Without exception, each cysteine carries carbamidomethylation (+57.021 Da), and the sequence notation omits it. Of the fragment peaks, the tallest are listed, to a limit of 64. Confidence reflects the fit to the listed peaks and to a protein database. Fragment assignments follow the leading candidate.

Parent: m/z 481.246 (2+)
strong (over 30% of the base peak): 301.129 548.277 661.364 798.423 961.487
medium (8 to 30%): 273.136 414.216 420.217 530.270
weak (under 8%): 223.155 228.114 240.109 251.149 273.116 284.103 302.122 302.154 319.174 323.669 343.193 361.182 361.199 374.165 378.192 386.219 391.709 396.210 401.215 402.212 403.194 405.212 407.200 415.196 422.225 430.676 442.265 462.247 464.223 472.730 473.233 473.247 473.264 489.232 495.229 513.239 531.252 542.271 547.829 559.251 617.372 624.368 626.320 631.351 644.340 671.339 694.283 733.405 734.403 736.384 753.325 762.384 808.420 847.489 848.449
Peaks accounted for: 319.174 y3 | 420.217 y4 | 548.277 y5 | 661.364 y6 | 798.423 y7 | 301.129 b2 | 414.216 b3 | 542.271 b4 | 402.212 y4-H2O | 403.194 y4-NH3 | 530.270 y5-H2O | 531.252 y5-NH3 | 644.340 y6-NH3 | 396.210 b3-H2O | 273.136 a2 | 386.219 a3 | 472.730 precursor-NH3^2 | 961.487 precursor | 223.155 int. HI-CO | 251.149 int. HI | 374.165 int. QTSG | 473.233 precursor-NH3^2 M+1
Ranked matches:
  YHIQTSGR 99%
Mods: none
Formula: C41H64N14O13
Calculated mass: 960.4777 Da
Explained intensity: 81%
Bond coverage: 5 of 7
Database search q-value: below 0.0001
Species: Flavobacterium johnsoniae

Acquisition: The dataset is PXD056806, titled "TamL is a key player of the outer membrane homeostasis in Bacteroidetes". Organism: Flavobacterium johnsoniae. Experimental condition: medium: CYE medium. Digestion was done with trypsin. Run on timsTOF Pro.